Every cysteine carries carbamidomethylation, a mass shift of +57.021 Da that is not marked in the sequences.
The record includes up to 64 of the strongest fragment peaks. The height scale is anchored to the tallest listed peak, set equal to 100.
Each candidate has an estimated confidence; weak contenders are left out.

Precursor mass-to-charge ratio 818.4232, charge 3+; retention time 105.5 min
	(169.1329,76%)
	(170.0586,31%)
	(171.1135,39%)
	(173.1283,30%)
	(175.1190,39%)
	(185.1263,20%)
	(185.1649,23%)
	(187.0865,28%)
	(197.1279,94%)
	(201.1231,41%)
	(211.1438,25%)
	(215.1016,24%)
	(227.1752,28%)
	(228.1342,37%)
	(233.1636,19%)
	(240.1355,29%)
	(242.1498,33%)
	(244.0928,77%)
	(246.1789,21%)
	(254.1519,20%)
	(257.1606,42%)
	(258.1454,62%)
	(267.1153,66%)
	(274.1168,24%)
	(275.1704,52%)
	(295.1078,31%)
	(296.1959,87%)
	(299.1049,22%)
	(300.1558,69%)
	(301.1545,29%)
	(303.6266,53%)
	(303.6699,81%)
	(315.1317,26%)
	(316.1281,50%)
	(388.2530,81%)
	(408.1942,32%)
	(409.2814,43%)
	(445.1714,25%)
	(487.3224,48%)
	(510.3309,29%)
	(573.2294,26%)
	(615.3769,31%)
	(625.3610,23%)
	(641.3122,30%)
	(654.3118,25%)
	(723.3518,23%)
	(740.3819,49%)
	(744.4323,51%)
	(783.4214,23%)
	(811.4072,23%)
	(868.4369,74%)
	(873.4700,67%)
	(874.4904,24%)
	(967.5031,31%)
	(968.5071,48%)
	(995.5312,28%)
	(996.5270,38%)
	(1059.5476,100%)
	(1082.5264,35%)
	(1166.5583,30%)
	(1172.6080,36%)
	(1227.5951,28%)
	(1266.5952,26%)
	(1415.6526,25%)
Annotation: {"y_8+": 1059.55, "b_2+": 197.13, "b_3+": 296.20, "y_3+": 388.25, "internal-DQ": 244.09, "a_2+": 169.13, "b_8+": 868.44, "y_7+": 873.47, "y_2-NH3+": 258.15, "y_2+": 275.17, "y_6+": 744.43, "internal-WE": 316.13, "b_7+": 740.38, "y_4+": 487.32, "b_4+": 409.28, "y_2-H2O+": 257.16, "internal-QV": 228.13, "y_9+": 1172.61, "b_10+": 1082.53, "internal-LQ": 242.15, "b_9+": 967.50, "y_5+": 615.38, "b_5+": 510.33, "internal-WEEQ": 573.23, "internal-DQA": 315.13, "internal-WEE": 445.17, "internal-VD": 215.10, "b_6+": 625.36, "internal-AL": 185.13}
Putative peptide: PVVLTDDQVDQALWEEQVLQK [99%]
Theoretical neutral mass: 2452.2486 Da
Error: -0.3 ppm
Share of listed intensity explained: 55%
Cleavages seen: 17 of 20
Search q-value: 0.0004
Protein: Mitochondrial import inner membrane translocase subunit Tim29 (TIMM29, Q9BSF4)

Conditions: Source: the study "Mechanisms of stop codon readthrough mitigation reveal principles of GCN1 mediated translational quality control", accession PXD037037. Organisms in this study: Caenorhabditis elegans and Homo sapiens. Proteolysis was carried out with trypsin. The instrument in this experiment was Q Exactive HF; ions were fragmented by HCD.